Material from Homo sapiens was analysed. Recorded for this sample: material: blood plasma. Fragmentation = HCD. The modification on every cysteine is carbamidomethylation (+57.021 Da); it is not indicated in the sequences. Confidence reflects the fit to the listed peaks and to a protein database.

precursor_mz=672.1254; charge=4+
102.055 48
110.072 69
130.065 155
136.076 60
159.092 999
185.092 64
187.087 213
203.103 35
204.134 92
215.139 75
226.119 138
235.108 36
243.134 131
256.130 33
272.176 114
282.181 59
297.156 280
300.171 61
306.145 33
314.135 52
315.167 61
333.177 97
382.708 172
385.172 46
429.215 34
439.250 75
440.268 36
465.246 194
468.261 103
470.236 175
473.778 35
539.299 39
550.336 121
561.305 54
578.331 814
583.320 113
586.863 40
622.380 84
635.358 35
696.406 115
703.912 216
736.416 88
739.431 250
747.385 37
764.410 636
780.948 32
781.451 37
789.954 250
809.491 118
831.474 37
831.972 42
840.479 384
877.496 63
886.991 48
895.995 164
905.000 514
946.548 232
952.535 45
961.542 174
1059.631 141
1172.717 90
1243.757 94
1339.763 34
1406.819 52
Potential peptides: {"PQAPALWIETTAYALLHLLLHEGK": "secure"}
Formula: C127H197N31O33
Error: +1.3 ppm
Bond coverage: 20 of 23
Stretches of unproven order: P1-Q2, P4-A5, G23-K24
Assigned peaks: 102.055 is Imm-E, 110.072 is Imm-H, 136.076 is Imm-Y, 159.092 is Imm-W, 185.092 is int TT-H2O, 203.103 is int TT, 204.134 is y2, 215.139 is int IE-CO, 226.119 is b2, 235.108 is int AY, 243.134 is int IE, 272.176 is int LW-CO, 282.181 is int PAL, 297.156 is b3, 300.171 is int LW, 306.145 is int AYA, 315.167 is y3-H2O, 333.177 is y3, 429.215 is int WIE, 465.246 is b5, 468.261 is int PALW, 470.236 is y4, 473.778 is y8 2+, 550.336 is a6, 561.305 is b6-NH3, 578.331 is b6, 583.320 is y5, 586.863 is y10 2+, 622.380 is y11 2+, 696.406 is y6, 703.912 is y12 2+, 736.416 is a7, 739.431 is y13 2+, 747.385 is b7-NH3, 764.410 is b7, 780.948 is y14-H2O 2+, 781.451 is y14-H2O 2+ M+1, 789.954 is y14 2+, 809.491 is y7, 831.474 is y15-H2O 2+, 831.972 is y15-NH3 2+, 840.479 is y15 2+, 877.496 is b8, 895.995 is y16-H2O 2+, 905.000 is y16 2+, 946.548 is y8, 952.535 is y17-H2O 2+, 961.542 is y17 2+, 1059.631 is y9, 1172.717 is y10, 1243.757 is y11, 1406.819 is y12